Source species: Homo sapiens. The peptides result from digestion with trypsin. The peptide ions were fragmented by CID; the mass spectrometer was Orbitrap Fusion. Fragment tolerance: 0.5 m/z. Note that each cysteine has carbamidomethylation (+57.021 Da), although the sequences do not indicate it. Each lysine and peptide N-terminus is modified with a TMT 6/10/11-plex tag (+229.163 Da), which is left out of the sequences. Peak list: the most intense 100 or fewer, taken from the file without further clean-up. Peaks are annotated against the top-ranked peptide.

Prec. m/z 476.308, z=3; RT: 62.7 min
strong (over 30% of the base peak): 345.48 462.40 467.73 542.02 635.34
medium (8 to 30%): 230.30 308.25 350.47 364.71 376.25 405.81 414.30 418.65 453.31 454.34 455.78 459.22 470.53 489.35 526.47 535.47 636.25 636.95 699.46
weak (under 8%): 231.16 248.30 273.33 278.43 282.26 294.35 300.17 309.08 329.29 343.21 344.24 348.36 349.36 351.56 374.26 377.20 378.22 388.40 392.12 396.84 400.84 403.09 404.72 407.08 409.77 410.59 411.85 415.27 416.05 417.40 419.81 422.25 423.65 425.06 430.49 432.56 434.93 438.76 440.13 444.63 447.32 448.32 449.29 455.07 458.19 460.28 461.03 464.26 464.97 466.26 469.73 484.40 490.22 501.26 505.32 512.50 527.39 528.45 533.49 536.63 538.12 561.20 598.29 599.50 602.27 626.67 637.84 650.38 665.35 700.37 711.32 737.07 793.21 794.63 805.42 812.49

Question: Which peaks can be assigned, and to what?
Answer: 376.25 y1; 489.35 y2; 699.46 y4; 350.47 y4++; 542.02 y7++; 459.22 b2; 230.30 b2++; 308.25 b3++; 364.71 b4++; 526.47 b7++; 470.53 p-H2O+++; 377.20 y1 isotope; 460.28 b2 isotope; 490.22 y2 isotope; 700.37 y4 isotope

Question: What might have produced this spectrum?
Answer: DNRIPLLK
Conf.: almost certain, 98%

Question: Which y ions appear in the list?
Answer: y1, y2, y4 and y7.